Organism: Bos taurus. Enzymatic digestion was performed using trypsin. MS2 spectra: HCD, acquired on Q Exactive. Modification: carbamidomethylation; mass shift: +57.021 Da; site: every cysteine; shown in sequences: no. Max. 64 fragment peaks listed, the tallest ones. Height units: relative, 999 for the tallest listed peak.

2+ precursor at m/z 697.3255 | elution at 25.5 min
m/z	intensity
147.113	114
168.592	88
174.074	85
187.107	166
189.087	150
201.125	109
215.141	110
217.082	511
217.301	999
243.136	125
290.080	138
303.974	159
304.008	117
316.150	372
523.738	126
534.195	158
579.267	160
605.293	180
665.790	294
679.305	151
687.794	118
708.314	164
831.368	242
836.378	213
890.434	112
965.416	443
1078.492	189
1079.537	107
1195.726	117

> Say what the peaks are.
y5 = 579.267, y6 +E = 708.314, y7 +Q = 836.378, y8 +E = 965.416, y9 +I = 1078.492, b2 +SE = 217.082, b3 +V = 316.150, a2 = 189.087

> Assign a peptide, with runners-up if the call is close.
SEVIEQETSSER [99%]

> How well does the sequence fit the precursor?
That is an error of -0.3 ppm, since the calculated m/z is 697.3257.

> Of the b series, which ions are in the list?
b2 and b3.